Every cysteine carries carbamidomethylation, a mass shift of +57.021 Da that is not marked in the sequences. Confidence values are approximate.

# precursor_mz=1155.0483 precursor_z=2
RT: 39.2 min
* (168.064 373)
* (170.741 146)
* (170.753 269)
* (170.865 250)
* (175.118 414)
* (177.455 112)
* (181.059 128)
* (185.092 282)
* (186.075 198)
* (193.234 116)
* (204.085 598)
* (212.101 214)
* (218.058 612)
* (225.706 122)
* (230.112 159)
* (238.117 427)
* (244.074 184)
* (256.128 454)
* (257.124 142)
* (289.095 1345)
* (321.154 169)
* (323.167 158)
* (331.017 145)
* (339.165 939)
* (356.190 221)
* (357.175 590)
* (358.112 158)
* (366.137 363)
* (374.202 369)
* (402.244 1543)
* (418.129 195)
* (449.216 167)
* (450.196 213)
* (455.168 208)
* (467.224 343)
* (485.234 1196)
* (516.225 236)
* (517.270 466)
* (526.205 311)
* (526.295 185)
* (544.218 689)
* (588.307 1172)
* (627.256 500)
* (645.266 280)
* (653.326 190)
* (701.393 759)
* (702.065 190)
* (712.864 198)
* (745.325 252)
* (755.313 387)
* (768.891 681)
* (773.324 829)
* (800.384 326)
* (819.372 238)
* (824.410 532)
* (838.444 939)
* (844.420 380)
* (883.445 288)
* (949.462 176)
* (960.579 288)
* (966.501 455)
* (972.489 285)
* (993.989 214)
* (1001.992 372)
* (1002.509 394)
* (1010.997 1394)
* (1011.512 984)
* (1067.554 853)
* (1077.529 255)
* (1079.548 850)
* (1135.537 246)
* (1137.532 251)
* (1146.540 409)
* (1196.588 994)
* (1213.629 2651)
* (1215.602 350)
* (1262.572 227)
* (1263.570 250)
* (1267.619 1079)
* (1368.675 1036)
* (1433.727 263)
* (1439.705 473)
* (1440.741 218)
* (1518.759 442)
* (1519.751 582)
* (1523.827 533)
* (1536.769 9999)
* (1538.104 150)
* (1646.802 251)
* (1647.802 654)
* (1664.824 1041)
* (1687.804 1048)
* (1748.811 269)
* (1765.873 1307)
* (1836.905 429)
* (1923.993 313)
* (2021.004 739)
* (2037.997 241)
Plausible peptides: {"CGAPSATQPATAETQHIADQVR": "near certain, 99%"}
PTMs: only the fixed ones
Formula: C94H153N31O35S
Precursor mass error: -2.0 ppm
Explained intensity: 69%
Bonds covered: 18 of 21
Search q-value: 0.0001
Protein: Cystatin-B (CSTB, P04080)
Location: 3-24
Taxon: Homo sapiens
Neutral mass: 2308.082 Da
Ion assignments:
175.12 y1
185.09 int. PS
212.10 int. TQ-H2O
218.06 b2
230.11 int. TQ
238.12 int. APS-H2O
256.13 int. APS
289.10 b3
357.18 int. PSAT
402.24 y3
455.17 b5-H2O
485.23 int. PSATQ
516.23 a6
517.27 y4
526.21 b6-H2O
544.22 b6
588.31 y5
627.26 b7-H2O
645.27 b7
701.39 y6
745.33 a8
755.31 b8-H2O
768.89 y14++
773.32 b8
824.41 y15-NH3++
838.44 y7
883.45 y16++
949.46 y8-NH3
966.50 y8
1001.99 y19-H2O++
1002.51 y19-NH3++
1011.00 y19++
1067.55 y9
1146.54 precursor-NH3++
1196.59 y10
1267.62 y11
1368.68 y12
1439.71 y13
1518.76 y14-H2O
1519.75 y14-NH3
1536.77 y14
1646.80 y15-H2O
1647.80 y15-NH3
1664.82 y15
1765.87 y16
1836.91 y17
2021.00 y19

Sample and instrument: The sample was taken from Homo sapiens. Experimental condition: material: saliva. The proteins underwent trypsin digestion. The measurements used Q Exactive as the mass spectrometer and HCD for fragmentation.